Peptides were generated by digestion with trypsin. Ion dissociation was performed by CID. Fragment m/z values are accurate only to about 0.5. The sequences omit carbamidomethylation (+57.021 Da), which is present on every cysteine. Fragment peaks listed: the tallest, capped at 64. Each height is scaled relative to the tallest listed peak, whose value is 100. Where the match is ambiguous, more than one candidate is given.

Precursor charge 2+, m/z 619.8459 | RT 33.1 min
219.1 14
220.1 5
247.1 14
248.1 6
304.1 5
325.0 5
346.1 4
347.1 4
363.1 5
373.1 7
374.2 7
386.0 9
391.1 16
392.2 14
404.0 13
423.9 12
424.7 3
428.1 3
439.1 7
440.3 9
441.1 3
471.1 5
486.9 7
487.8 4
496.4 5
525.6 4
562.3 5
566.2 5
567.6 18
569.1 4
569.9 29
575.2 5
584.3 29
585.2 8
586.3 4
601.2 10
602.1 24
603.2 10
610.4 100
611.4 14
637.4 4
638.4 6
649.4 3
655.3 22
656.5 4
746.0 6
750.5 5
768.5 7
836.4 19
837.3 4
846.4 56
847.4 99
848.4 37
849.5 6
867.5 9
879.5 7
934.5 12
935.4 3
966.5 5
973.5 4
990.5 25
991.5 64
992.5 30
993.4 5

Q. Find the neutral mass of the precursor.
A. (m/z − 1.00728) × 2 = 1237.677 Da.

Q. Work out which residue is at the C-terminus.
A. Arginine (R)

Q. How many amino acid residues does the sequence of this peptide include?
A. 12 amino acid residues.

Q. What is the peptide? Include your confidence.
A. NGTVVLAPTNPR, probability 0.99

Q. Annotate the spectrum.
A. 610.4 is prec-H2O 2+, 584.3 is y5 or b6, 655.3 is y6 or b7, 836.4 is b9-NH3, 867.5 is y8, 768.5 is y7, 471.1 is b5, 966.5 is y9, 837.3 is b9-NH3 isotope

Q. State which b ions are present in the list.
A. b5.

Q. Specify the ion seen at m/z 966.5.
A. The identity of the m/z 966.5 peak is y9: the last 9 residues (VVLAPTNPR), charge 1+.